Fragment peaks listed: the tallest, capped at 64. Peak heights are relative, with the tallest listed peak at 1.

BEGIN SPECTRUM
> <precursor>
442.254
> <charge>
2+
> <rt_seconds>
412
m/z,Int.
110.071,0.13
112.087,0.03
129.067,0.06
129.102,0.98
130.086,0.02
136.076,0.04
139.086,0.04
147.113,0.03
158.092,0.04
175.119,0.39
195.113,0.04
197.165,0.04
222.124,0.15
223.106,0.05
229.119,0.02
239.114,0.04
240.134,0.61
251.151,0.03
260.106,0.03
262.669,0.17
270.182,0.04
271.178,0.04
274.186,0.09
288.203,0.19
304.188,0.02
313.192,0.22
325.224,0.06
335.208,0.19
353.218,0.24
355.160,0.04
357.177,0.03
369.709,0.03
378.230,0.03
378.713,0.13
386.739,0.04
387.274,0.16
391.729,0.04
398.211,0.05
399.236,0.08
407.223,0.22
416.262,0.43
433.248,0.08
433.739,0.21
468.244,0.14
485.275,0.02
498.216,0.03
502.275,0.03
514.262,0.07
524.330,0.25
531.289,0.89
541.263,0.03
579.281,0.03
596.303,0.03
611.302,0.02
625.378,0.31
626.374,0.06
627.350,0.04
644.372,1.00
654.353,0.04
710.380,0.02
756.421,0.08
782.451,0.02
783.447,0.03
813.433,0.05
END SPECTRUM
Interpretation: [Glu->pyro-Glu]-EKLDQLR
Chance of being right: 70%
Other contenders: [Glu->pyro-Glu]-EKLDQIR (prob. 20%)
Observed mass: 882.493 Da
Peaks accounted for (first sequence): 175.12: y1 +R, 288.20: y2 +L, 416.26: y3 +Q, 531.29: y4 +D, 644.37: y5 +L, 386.74: y6^2+ +K, 240.13: b2 +[Glu->pyro-Glu]-EK, 353.22: b3 +L, 468.24: b4 +D, 596.30: b5 +Q, 158.09: y1-17, 271.18: y2-17, 399.24: y3-17, 514.26: y4-17, 627.35: y5-17, 222.12: b2-18, 223.11: b2-17, 335.21: b3-18, 579.28: b5-17, 325.22: a3, 433.25: precursor-18^2+, 433.74: precursor-17^2+, 229.12: int LD, 357.18: int LDQ, 485.28: int KLDQ, 112.09: immonium R-17

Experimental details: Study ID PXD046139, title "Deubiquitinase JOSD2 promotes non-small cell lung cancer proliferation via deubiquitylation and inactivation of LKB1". Source species: Homo sapiens. The study asks how the deubiquitinase JOSD2 promotes non-small cell lung cancer growth, and it identifies LKB1 as a substrate whose kinase activity JOSD2 suppresses. Sample conditions: material: cell lysate affinity pull-down. Proteolysis: trypsin. The instrument in this experiment was Q Exactive Plus; ions were fragmented by HCD.